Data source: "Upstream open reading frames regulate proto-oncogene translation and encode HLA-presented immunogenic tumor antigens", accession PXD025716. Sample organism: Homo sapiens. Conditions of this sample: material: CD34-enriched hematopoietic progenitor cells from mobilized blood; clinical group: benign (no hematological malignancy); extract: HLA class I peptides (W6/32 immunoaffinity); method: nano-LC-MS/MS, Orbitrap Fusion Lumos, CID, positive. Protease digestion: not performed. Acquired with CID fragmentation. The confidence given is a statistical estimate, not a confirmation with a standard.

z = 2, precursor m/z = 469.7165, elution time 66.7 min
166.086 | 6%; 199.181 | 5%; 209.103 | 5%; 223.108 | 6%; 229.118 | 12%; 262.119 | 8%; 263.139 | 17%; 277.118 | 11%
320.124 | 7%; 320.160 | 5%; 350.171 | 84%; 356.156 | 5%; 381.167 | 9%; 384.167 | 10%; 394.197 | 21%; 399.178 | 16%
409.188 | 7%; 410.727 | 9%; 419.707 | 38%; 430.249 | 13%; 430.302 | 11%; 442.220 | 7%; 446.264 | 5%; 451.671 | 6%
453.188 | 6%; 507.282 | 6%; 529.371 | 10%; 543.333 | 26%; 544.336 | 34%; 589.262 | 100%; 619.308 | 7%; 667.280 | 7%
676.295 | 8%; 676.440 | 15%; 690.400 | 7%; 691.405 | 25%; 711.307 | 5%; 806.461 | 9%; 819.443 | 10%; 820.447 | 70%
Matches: {"GFDPTASPF": "very high"}
Theoretical neutral mass: 937.4181 Da
Precursor mass error: +0.3 ppm
Explained intensity: 34%
Backbone bonds with an ion: 4 of 8
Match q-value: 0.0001
Protein match: Zinc finger CCCH domain-containing protein 4 (ZC3H4, Q9UPT8)
Position in protein: 1293-1301
Order taken from the database: G1-D3, P4-A6
Assignments: 166.086 y1 | 263.139 y2 | 350.171 y3 | 619.308 y6 | 320.124 b3 | 589.262 b6 | 676.295 b7
Probably co-isolated: KMGLIFEV [z=2] - 394.197 y3 | 430.249 b4 | 507.282 y4 | 543.333 b5 | 690.400 b6 | 819.443 b7